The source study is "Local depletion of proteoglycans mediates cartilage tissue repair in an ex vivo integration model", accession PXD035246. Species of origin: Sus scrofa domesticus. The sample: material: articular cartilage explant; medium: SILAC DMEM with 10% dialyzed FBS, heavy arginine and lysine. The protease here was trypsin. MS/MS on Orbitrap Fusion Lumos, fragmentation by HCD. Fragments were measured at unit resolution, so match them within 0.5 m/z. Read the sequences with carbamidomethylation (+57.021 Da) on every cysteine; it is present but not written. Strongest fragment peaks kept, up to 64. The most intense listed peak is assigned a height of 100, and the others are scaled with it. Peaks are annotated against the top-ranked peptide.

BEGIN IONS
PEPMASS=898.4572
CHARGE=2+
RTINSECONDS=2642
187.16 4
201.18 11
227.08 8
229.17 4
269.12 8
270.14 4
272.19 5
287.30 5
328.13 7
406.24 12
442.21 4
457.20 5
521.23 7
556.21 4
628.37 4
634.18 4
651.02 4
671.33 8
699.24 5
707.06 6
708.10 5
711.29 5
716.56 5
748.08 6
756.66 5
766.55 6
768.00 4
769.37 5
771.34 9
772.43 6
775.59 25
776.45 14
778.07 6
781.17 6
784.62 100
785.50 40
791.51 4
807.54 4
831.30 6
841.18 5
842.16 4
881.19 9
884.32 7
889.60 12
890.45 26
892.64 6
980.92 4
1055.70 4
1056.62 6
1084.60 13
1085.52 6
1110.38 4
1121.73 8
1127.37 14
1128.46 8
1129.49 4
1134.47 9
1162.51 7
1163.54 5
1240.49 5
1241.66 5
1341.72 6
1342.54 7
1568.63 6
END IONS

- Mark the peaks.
  y2 269.12, y3 406.24, y4 521.23, y5 634.18, y6 771.34, y9 1127.37, y11 1341.72, y11 2+ 671.33, y13 2+ 784.62, b2 229.17, b5 556.21, b10 1162.51, y13-H2O 2+ 775.59, a2 201.18, a10 1134.47, precursor-H2O 2+ 889.60, y9 isotope 1128.46, b10 isotope 1163.54

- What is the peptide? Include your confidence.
  DLPETLNELHLDHNK(+8.01)
P(correct): 0.99

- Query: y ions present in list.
  y2, y3, y4, y5, y6, y9, y11 and y13.

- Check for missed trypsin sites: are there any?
  No, none.

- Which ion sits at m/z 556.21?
  m/z 556.21 is assigned as b5, that is, the first 5 residues (DLPET), charge 1+.

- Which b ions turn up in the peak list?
  b2, b5 and b10.